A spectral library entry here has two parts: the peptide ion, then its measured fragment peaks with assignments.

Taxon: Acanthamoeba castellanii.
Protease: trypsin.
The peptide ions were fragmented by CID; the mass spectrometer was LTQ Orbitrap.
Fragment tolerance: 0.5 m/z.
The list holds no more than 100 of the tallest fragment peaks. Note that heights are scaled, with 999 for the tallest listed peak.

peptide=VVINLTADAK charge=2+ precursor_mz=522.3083
171.18 90 a2
172.25 14
183.24 15
199.14 179 b2
200.21 20
218.27 37 y2
228.10 40
239.16 26
267.34 24
268.66 13
281.32 15
284.08 16
305.13 28
309.34 13
310.22 28
312.32 52 b3
325.45 15
327.23 19
333.24 55 y3
335.45 13
339.42 13
348.24 14
373.27 19
378.06 12
380.87 76
383.30 21
395.28 25
404.40 85 y4
405.55 99
407.98 25
409.26 106 b4-17
410.07 19 b4-17+i
412.77 26
414.68 90
418.13 13
422.34 16
423.56 185 y8(2+)
424.31 25
426.24 71
428.02 13
428.89 13
448.24 52
455.84 20
460.70 30
464.02 16
467.09 22
471.32 65
473.44 15
474.13 37
486.07 21
487.58 14
489.15 20
493.93 47
494.78 26
502.70 56
503.87 127
505.15 382 y5
506.30 119 y5+i
507.24 72
508.26 53
509.27 27
510.40 30
512.72 31
513.76 229 parent-18(2+)
514.40 133
537.76 23
539.63 71 b5
540.93 20
558.82 30
569.81 21
572.96 33
605.50 23
613.49 15
618.49 102 y6
619.29 15
620.43 20
623.56 22 b6-17
625.85 40
626.75 21
636.95 20
644.26 49
658.32 39
670.96 51
713.47 15
732.56 281 y7
733.60 71 y7+i
745.72 47
808.65 12
809.59 30 b8-17
810.62 21
826.61 87 b8
827.66 55
828.64 23
845.53 999 y8
846.50 379 y8+i
856.59 21
897.59 18
944.81 14
955.60 15
963.65 17
Posterior probability: 99%

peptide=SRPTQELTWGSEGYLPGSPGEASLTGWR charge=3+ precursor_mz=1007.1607
461.21 54
519.49 43 y4
520.23 31
537.82 61
541.28 57
610.44 67
632.48 31 y5
658.40 443
661.95 55
680.89 59
701.66 34
714.69 121 y14(2+)
716.86 67
718.45 37
719.52 109 y6
729.42 89
753.48 35
760.29 77
761.55 35
765.12 34
771.48 64
774.83 74
775.44 53
780.05 117
789.02 51
794.20 35
796.91 333 b14(2+)
798.18 34
802.03 36
813.68 63
822.20 52
831.48 65
835.55 76
839.64 139
844.39 290 b15-18(2+)
845.05 288
853.70 999 b15(2+)
884.63 36
913.47 85 b8
916.46 40
917.90 89
919.68 46 y8
922.23 63
923.56 91 y18-18(2+)
925.45 35
931.03 81
932.97 49
965.52 271
974.29 410 b18(2+)
976.64 38 y9
1045.63 47
1050.54 36
1057.75 34
1072.83 66
1073.68 216 y10
1074.72 295
1075.61 85
1082.30 44
1101.71 51
1104.87 93 y21(2+)
1116.17 66
1124.69 86
1128.63 91 a10
1136.68 34
1142.26 37
1143.24 32
1150.99 99 b22(2+)
1156.93 59
1160.73 80 y11
1161.65 78
1217.66 51 y12
1226.82 89 b11-17
1242.65 65
1244.71 42
1248.51 63
1251.77 65
1274.68 34
1293.22 47
1297.09 57
1297.76 37 y13-17
1314.70 890 y13
1315.75 800 y13+i
1316.88 124
1373.10 86
1373.82 56
1409.52 45
1419.66 38
1423.77 49
1427.92 65 y14
1462.78 56
1463.91 39
1508.62 44
1592.76 63 b14
1705.96 92 b15
1706.93 122
1707.76 53
1708.37 31
1709.10 37
1947.86 75
1948.81 31
Posterior probability: 99%

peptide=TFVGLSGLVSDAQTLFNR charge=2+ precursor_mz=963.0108
387.35 67 b4-18
436.36 384 y3
470.35 85
474.36 83
549.43 231 y4
584.11 72
605.86 96
626.51 158
641.40 80
643.67 103
650.40 460 y5
713.54 74
719.75 129
727.85 111
728.67 67
747.56 98 a8
754.26 68
757.59 218 b8-18
758.54 121 b8-18+i
769.91 76
775.50 176 b8
776.58 147
778.60 198 y6
789.46 109
814.36 66
818.45 121
830.30 74 y16-18(2+)
831.76 158
839.24 182 y16(2+)
849.63 370 y7
856.62 386 b9-18
857.68 149 b9-18+i
858.85 148
861.45 172
874.57 348 b9
879.89 100
880.72 126
891.10 417
903.64 68 y17-18(2+)
926.51 457
928.52 82
931.97 99
934.33 96
936.81 87
944.95 188
945.75 199
947.86 227
948.71 105
952.23 86
954.38 117 parent-18(2+)
978.60 82
1006.03 448
1006.68 493
1007.75 210
1034.69 87
1046.64 116
1051.67 999 y9
1052.60 432 y9+i
1055.48 77
1056.10 202
1056.90 156
1076.74 131 b11
1080.49 71
1086.06 99
1111.63 136
1112.69 252
1113.32 136
1122.63 107
1129.75 79 b12-18
1133.75 74 y10-17
1147.94 291
1150.66 690 y10
1151.71 256 y10+i
1182.12 67
1196.43 74
1256.19 130
1257.33 92
1263.87 79 y11
1266.61 81
1275.71 195 b13
1276.79 131 b13+i
1318.93 90
1319.74 249
1320.82 263 y12
1321.77 106 y12+i
1336.49 129
1358.83 186 b14-18
1376.79 184 b14
1377.94 151 b14+i
1407.90 483 y13
1408.84 145 y13+i
1433.89 103
1471.79 222
1473.00 246
1489.86 139 b15
1490.86 196
1618.83 90
1636.63 192
1637.69 186
1751.13 120 b17
Posterior probability: 99%

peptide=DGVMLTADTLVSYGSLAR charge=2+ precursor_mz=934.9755
311.22 76
401.29 102
503.33 380 y5
516.17 148 b5
581.23 73
602.37 70
648.44 108 y6-18
652.32 343
658.62 87
666.44 415 y6
670.15 175
715.72 89
723.87 112
727.18 118
735.26 155
753.53 999 y7
754.46 195 y7+i
760.37 61
790.65 200
791.50 71
796.64 94
803.59 105
833.03 88
836.61 125
845.41 89
848.15 76
850.11 139
852.51 965 y8
853.48 466 y8+i
859.63 76
867.44 183
868.42 204
886.47 118 b9-18
891.36 152
893.78 126
899.51 194
900.25 99
904.49 121 b9
908.41 405
909.20 82
912.49 114
917.01 649
922.49 96
923.24 71
926.23 125 parent-18(2+)
947.62 64 y9-18
953.36 76
965.61 235 y9
966.69 135 y9+i
998.56 95
999.44 368
1000.59 79
1001.62 230
1006.14 143
1017.59 315 b10
1018.59 86 b10+i
1029.53 97
1032.15 107
1036.55 117
1053.67 63
1066.72 359 y10
1084.82 134
1094.69 85
1098.45 323
1100.50 71
1116.50 587 b11
1117.60 165 b11+i
1127.39 79
1142.00 97
1143.41 86
1149.72 74
1151.28 79
1163.72 122 y11-18
1173.93 100
1181.50 820 y11
1182.54 162 y11+i
1203.67 155 b12
1204.65 131 b12+i
1231.62 106
1252.73 452 y12
1253.66 214 y12+i
1277.71 89
1296.36 101
1302.75 144
1303.73 67
1330.89 84
1335.68 187
1348.74 217 b13-18
1353.78 551 y13
1354.93 245 y13+i
1367.71 107
1423.82 94 b14
1424.76 158
1431.75 73
1504.76 118
1530.77 86
1599.07 64
1605.90 75 b16-18
1608.12 90
1623.90 110 b16
Posterior probability: 99%

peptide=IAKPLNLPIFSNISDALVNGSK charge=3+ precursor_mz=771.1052
307.57 53
405.22 61 y4
406.23 52
438.38 52
487.45 42
491.45 82
502.62 48
504.26 68 y5
505.37 61
528.16 55
531.99 53
541.36 40
567.33 55
575.18 51
586.44 50
600.28 60
615.78 42
617.49 157 y6
618.38 126
619.46 45
625.13 77
637.68 103 b6
641.04 39
646.58 185
648.52 70
654.90 59
655.88 111
656.52 43
658.74 83
667.88 119
669.85 43
672.40 82
676.92 153
678.21 73
682.56 44
688.56 103 y7
689.61 134
694.73 99
697.68 340
703.16 105
704.14 42
706.00 94
706.68 54
711.40 248 b13(2+)
712.12 140
727.20 52
740.66 57
745.60 81
746.81 55
750.48 250 b7
755.10 120 b14(2+)
759.86 313
762.57 47
803.48 193 y8
804.63 146
805.48 99
812.86 103 b15(2+)
813.51 54
829.93 87
839.88 44
845.75 81
848.59 56
851.52 40
853.63 48
873.65 40
890.48 999 y9
891.53 362 y9+i
892.61 117
904.65 70 b17(2+)
926.61 73
927.74 142
929.21 44
954.48 328 b18(2+)
955.10 41
957.00 49
960.75 52 b9
982.74 56
991.85 143
1000.16 67 y19(2+)
1000.86 45
1003.57 87 y10
1004.60 70 y10+i
1041.57 46
1065.22 86
1082.95 45
1084.19 64
1106.48 45
1107.81 66 b10
1108.71 67
1119.66 41
1195.76 39
1204.80 60 y12
1205.74 54 y12+i
1222.59 50
1259.74 53
1293.78 61
1294.81 60
1297.53 45
1298.38 41
1382.92 39
Posterior probability: 99%

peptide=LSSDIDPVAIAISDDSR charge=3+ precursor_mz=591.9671
252.24 23
275.33 26
316.21 29
357.36 69
359.17 90
369.88 41
377.33 72 y3
382.34 99 y7(2+)
383.38 178
390.20 83
392.26 36
403.77 158
413.28 104
431.26 40
438.79 161 y8(2+)
449.84 110 b9(2+)
452.36 78
457.04 38
492.31 710 y4
493.28 372
502.90 223
505.30 65
506.39 278 b10(2+)
515.42 115
516.34 91
519.20 115
519.94 136
523.77 180 y10(2+)
533.44 52
541.95 881 b11(2+)
548.14 51
549.36 124
561.05 34
561.93 226
563.33 36
564.35 126
573.02 300
574.02 144
575.47 70
578.01 108
579.29 999 y5
580.48 441 y5+i
582.86 116
625.44 43
628.20 35
631.70 218
636.62 64
641.68 963 b13(2+)
642.57 204
644.20 150
659.87 60
674.61 75
676.54 33
677.99 69
691.01 125
692.40 862 y6
693.60 369 y6+i
696.00 60
707.95 129
709.22 132
738.64 83
745.42 79
749.48 37
756.90 195 b15(2+)
763.58 227 y7
764.46 65 y7+i
768.42 79
773.58 40
778.39 74
779.35 68
787.60 146 y15(2+)
791.53 70
794.44 51
807.23 214
809.51 40 b8-18
823.33 346
824.05 73
827.59 212 b8
829.71 43
831.05 86 y16(2+)
839.68 23
851.64 217
853.58 51
877.55 125
880.50 69
882.52 51
883.55 70
898.55 751 b9
899.52 86 b9+i
902.39 136
934.57 107
948.89 34
967.79 50
1011.52 117 b10
1012.58 98
1025.38 28
1046.71 24 y10
1082.78 391 b11
1084.02 27
1226.51 56
Posterior probability: 99%